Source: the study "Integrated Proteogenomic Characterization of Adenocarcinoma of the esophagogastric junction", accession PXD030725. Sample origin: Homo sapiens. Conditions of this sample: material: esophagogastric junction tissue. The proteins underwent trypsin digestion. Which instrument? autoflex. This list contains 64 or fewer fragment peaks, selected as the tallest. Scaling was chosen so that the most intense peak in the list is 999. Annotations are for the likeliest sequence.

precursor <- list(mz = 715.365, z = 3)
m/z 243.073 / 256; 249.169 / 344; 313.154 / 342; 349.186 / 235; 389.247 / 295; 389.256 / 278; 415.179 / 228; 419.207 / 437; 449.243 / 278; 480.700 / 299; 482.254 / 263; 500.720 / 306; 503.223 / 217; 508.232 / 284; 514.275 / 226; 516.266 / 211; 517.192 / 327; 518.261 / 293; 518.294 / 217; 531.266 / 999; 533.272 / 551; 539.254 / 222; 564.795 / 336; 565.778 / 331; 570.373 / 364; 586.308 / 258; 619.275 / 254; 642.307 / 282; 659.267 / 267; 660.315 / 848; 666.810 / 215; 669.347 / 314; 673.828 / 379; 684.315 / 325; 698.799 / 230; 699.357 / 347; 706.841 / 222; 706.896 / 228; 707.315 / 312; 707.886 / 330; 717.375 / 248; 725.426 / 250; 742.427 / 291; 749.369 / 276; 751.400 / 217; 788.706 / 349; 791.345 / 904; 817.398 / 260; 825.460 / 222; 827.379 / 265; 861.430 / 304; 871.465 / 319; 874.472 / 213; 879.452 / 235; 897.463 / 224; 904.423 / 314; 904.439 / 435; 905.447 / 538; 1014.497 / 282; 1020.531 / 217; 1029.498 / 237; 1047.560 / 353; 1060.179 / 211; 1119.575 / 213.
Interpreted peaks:
y5: 531.266
b6-NH3: 539.254
y6-H2O: 642.307
y6: 660.315
b7: 669.347
b8-NH3: 751.400
y7: 791.345
b9-H2O: 879.452
b9: 897.463
y8: 904.439
Peptide: LAGQEGLVEMVLLMEPGAMR (prob. 90%)
Mods: none
Backbone bonds with an ion: 6 of 19
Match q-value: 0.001
Source protein: Protein mono-ADP-ribosyltransferase PARP10 (PARP10, Q53GL7)
Protein's organism: Homo sapiens
Stretches of unproven order: L1-L7, V8-E9, M10-L12, P16-R20